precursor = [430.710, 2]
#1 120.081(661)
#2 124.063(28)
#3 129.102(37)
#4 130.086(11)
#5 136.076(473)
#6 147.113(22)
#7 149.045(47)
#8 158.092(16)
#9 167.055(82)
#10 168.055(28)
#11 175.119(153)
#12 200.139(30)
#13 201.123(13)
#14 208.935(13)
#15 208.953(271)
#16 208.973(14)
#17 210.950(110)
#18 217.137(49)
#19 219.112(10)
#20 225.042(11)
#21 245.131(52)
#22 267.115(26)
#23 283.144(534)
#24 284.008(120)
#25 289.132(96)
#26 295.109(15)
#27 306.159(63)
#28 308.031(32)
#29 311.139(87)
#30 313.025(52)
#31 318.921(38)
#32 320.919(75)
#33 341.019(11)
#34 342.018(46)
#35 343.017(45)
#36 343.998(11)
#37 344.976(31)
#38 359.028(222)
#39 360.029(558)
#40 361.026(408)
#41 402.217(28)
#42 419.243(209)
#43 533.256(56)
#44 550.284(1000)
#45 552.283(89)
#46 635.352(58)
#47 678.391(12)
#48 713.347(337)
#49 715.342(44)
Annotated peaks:
120.081 → imm F
136.076 → imm Y
158.092 → y1-NH3
175.119 → y1
217.137 → int(ML-CO)
245.131 → int(ML)
267.115 → int(YM-CO)
283.144 → a2
289.132 → y2-NH3
295.109 → int(YM)
306.159 → y2
311.139 → b2
402.217 → y3-NH3
419.243 → y3
533.256 → y4-NH3
550.284 → y4
713.347 → y5
Interpretation: FYMLMR (near certain)
Share of listed intensity explained: 60%
Backbone bonds with an ion: 5 of 5
Protein: Ribosomal RNA processing protein 1 homolog A (RRP1, P56182)
Protein positions: 118-123
Neutral mass: 859.405 Da

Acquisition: Origin (species): Homo sapiens. Protein cleavage by trypsin. Ion dissociation was performed by HCD.